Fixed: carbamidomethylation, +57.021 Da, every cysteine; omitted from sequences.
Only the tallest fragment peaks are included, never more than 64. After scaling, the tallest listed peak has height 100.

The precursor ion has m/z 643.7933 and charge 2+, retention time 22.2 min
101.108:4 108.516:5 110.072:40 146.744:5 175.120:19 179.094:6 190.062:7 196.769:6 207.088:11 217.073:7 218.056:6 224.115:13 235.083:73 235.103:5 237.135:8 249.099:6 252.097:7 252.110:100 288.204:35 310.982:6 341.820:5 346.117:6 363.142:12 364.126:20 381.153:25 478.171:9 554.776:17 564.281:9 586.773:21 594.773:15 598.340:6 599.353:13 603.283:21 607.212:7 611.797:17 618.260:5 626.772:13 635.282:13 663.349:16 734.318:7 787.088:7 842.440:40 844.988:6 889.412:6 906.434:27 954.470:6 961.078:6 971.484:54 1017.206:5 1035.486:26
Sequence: NHENEVM[+15.9949]ELR
Confidence: 99%
PTMs: oxidation on M7
Formula: C51H83N17O20S
Calculated monoisotopic mass: 1285.5721 Da
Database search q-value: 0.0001
Precursor neutral mass: 1285.572 Da
Peak annotations:
110.072 → immonium H
175.120 → y_1
224.115 → a_2
235.083 → b_2-NH3
252.110 → b_2
288.204 → y_2
363.142 → b_3-H2O
364.126 → b_3-NH3
381.153 → b_3
478.171 → b_4-NH3
554.776 → y_9-CH4SO²⁺
564.281 → y_4
586.773 → y_9²⁺
599.353 → y_5-CH4SO
607.212 → b_5-NH3
611.797 → precursor-CH4SO²⁺
635.282 → precursor-NH3²⁺
663.349 → y_5
842.440 → y_7-CH4SO
889.412 → y_7-NH3
906.434 → y_7
971.484 → y_8-CH4SO
1035.486 → y_8

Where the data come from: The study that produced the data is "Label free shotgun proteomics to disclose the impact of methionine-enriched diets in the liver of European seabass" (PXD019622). The sample derives from Dicentrarchus labrax. The digesting enzyme was trypsin. The instrument in this experiment was Q Exactive.